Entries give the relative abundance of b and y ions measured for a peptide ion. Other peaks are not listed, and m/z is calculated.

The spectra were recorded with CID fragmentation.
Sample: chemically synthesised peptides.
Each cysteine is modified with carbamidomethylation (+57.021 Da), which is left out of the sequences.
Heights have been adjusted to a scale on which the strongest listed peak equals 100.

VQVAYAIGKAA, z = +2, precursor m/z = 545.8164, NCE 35
161.0921(2) <y2+>
228.1343(31) <b2+>
289.1870(7) <y3+>
327.2027(17) <b3+>
346.2085(27) <y4+>
347.2001(4) <y7++>
382.7187(2) <y8++>
398.2398(12) <b4+>
432.2529(1) <y9++>
459.2926(14) <y5+>
465.7740(12) <b9++>
496.2822(7) <y10++>
501.2926(100) <b10++>
530.3297(18) <y6+>
561.3031(15) <b5+>
632.3402(16) <b6+>
693.3930(25) <y7+>
745.4243(37) <b7+>
764.4301(39) <y8+>
802.4457(12) <b8+>
863.4985(67) <y9+>
930.5407(24) <b9+>
1001.5778(3) <b10+>

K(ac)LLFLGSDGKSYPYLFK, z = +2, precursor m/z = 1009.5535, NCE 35
284.1969(3) <b2+>
294.1812(3) <y2+>
397.2809(25) <b3+>
407.2653(4) <y3+>
487.2713(3) <b9++>
523.2895(1) <y8++>
544.3494(18) <b4+>
551.8002(2) <y9++>
570.3286(4) <y4+>
609.3137(5) <y10++>
652.8297(2) <y11++>
657.4334(16) <b5+>
667.3813(42) <y5+>
681.3405(3) <y12++>
714.4549(6) <b6+>
724.8928(2) <b13++>
737.8824(7) <y13++>
801.4869(2) <b7+>
806.4245(4) <b14++>
811.4167(22) <y14++>
830.4447(15) <y6+>
862.9666(6) <b15++>
867.9587(40) <y15++>
916.5139(18) <b8+>
917.4767(29) <y7+>
924.5007(14) <y16++>
936.5007(6) <b16++>
973.5353(7) <b9+>
1045.5717(7) <y8+>
1101.6302(9) <b10+>
1102.5931(37) <y9+>
1188.6624(9) <b11+>
1217.6201(15) <y10+>
1304.6521(20) <y11+>
1351.7256(35) <b12+>
1361.6736(100) <y12+>
1448.7784(2) <b13+>
1474.7577(45) <y13+>
1611.8417(10) <b14+>
1621.8260(28) <y14+>
1724.9258(12) <b15+>
1734.9102(9) <y15+>
1871.9941(6) <b16+>

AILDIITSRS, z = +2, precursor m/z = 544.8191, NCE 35
185.1284(7) <b2+>
262.1510(5) <y2+>
282.1610(2) <y5++>
298.2125(4) <b3+>
349.1830(40) <y3+>
413.2395(17) <b4+>
450.2307(45) <y4+>
452.7585(19) <y8++>
492.2979(78) <b9++>
509.3006(7) <y9++>
526.3235(100) <b5+>
563.3148(53) <y5+>
639.4076(17) <b6+>
676.3988(15) <y6+>
740.4553(20) <b7+>
791.4258(18) <y7+>
827.4873(5) <b8+>
904.5098(32) <y8+>
983.5884(4) <b9+>

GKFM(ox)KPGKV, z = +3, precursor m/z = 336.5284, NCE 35
118.0863(2) <y1+>
186.1237(18) <b2+>
200.6314(16) <y4++>
246.1812(2) <y2+>
264.6788(1) <y5++>
303.2027(12) <y3+>
304.6649(10) <b5++>
353.1913(4) <b6++>
400.2554(31) <y4+>
411.7307(100) <y7++>
445.7495(21) <b8++>
480.2275(7) <b4+>
528.3504(2) <y5+>
608.3225(3) <b5+>

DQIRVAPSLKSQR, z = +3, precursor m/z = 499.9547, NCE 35
175.1190(10) <y1+>
244.0928(10) <b2+>
257.1426(5) <b4++>
259.6559(7) <y4++>
303.1775(7) <y2+>
306.6768(5) <b5++>
316.1979(8) <y5++>
342.1954(13) <b6++>
357.1768(3) <b3+>
359.7140(3) <y6++>
390.2096(100) <y3+>
408.2403(35) <y7++>
434.2378(12) <b8++>
443.7589(15) <y8++>
490.7798(22) <b9++>
513.2780(10) <b4+>
518.3045(67) <y4+>
554.8273(3) <b10++>
571.3436(15) <y10++>
598.3433(7) <b11++>
612.3464(17) <b5+>
627.8857(45) <y11++>
631.3886(18) <y5+>
662.3726(5) <b12++>
683.3835(58) <b6+>
718.4206(18) <y6+>
780.4363(2) <b7+>
815.4734(22) <y7+>
867.4683(27) <b8+>
980.5524(32) <b9+>

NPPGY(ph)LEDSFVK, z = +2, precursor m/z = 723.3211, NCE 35
480.2816(6) <y4+>
595.3086(3) <y5+>
609.2068(4) <b5+>
617.7732(100) <y10++>
666.2996(70) <y11++>
837.4352(3) <y7+>
966.3605(3) <b8+>
1080.4650(1) <y8+>
1137.4863(5) <y9+>
1234.5392(26) <y10+>
1299.5293(2) <b11+>

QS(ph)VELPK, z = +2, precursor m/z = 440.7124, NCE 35
147.1128(4) <y1+>
244.1656(100) <y2+>
296.0642(1) <b2+>
357.2496(47) <y3+>
395.1326(1) <b3+>
486.2922(16) <y4+>
524.1752(3) <b4+>
585.3607(3) <y5+>
637.2593(5) <b5+>
752.3590(2) <y6+>

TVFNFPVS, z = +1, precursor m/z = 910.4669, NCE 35
302.1711(7) <y3+>
348.1918(2) <b3+>
449.2395(9) <y4+>
462.2347(6) <b4+>
563.2824(10) <y5+>
609.3031(100) <b5+>
706.3559(3) <b6+>
710.3508(13) <y6+>
805.4243(24) <b7+>

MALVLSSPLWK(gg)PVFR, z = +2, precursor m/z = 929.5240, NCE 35
316.1689(6) <b3+>
322.1874(2) <y2+>
415.2374(8) <b4+>
518.3085(62) <y4+>
528.3214(7) <b5+>
578.8349(2) <y8++>
615.3535(10) <b6+>
622.3510(4) <y9++>
665.8669(7) <y10++>
670.8734(2) <b11++>
702.3855(6) <b7+>
719.3998(1) <b12++>
722.4090(13) <y11++>
760.4464(37) <y5+>
771.9432(12) <y12++>
799.4382(4) <b8+>
828.4852(10) <y13++>
864.0038(12) <y14++>
912.5223(23) <b9+>
946.5258(20) <y6+>
1098.6016(5) <b10+>
1156.6626(100) <y8+>
1243.6946(31) <y9+>
1330.7267(46) <y10+>
1340.7395(36) <b11+>
1443.8107(19) <y11+>
1536.8607(4) <b13+>
1542.8792(2) <y12+>

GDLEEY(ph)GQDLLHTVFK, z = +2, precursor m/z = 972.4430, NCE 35
294.1812(7) <y2+>
393.2496(8) <y3+>
415.1823(3) <b4+>
494.2973(26) <y4+>
544.2249(4) <b5+>
579.3193(2) <y10++>
631.3562(41) <y5+>
700.8341(11) <y11++>
725.7980(1) <b12++>
744.4403(36) <y6+>
765.3554(18) <y12++>
776.3218(2) <b13++>
787.2546(15) <b6+>
825.8560(3) <b14++>
829.8767(7) <y13++>
844.2761(6) <b7+>
857.5244(47) <y7+>
886.4188(100) <y14++>
899.3902(7) <b15++>
943.9323(5) <y15++>
1087.3616(19) <b9+>
1100.6099(12) <y9+>
1157.6313(74) <y10+>
1200.4457(14) <b10+>
1313.5297(16) <b11+>
1400.6610(29) <y11+>
1450.5886(29) <b12+>
1529.7036(7) <y12+>
1551.6364(6) <b13+>
1650.7047(18) <b14+>
1658.7462(1) <y13+>
1797.7731(11) <b15+>

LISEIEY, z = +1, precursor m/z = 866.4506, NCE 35
311.1237(3) <y2+>
314.2074(3) <b3+>
424.2078(8) <y3+>
443.2500(52) <b4+>
553.2504(3) <y4+>
556.3341(65) <b5+>
640.2825(26) <y5+>
685.3767(100) <b6+>
753.3665(2) <y6+>

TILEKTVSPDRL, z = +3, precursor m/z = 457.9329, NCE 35
215.1390(13) <b2+>
250.6450(4) <y4++>
294.1610(4) <y5++>
328.2231(1) <b3+>
393.2420(2) <b7++>
436.7580(4) <b8++>
500.2827(8) <y4+>
522.7878(5) <y9++>
579.3299(100) <y10++>
587.3148(6) <y5+>
620.8484(3) <b11++>
635.8719(3) <y11++>
686.4083(1) <b6+>
785.4767(2) <b7+>

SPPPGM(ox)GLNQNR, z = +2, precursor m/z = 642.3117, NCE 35
550.2693(100) <y10++>
598.7957(6) <y11++>
701.3689(1) <y6+>
1002.4785(6) <y9+>
1099.5312(15) <y10+>

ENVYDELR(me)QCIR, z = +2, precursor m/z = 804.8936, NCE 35
244.0928(3) <b2+>
288.2030(3) <y2+>
343.1612(4) <b3+>
430.2502(31) <y6++>
448.2337(10) <y3+>
494.7715(100) <y7++>
506.2245(2) <b4+>
552.2849(5) <y8++>
576.2922(29) <y4+>
621.2515(3) <b5+>
633.8166(8) <y9++>
661.2957(2) <b10++>
683.3508(8) <y10++>
717.8377(2) <b11++>
740.3723(59) <y11++>
746.4090(3) <y5+>
750.2941(13) <b6+>
859.4930(5) <y6+>
863.3781(1) <b7+>
988.5356(2) <y7+>
1033.4949(5) <b8+>
1103.5626(6) <y8+>
1161.5535(2) <b9+>
1321.5841(4) <b10+>
1434.6682(14) <b11+>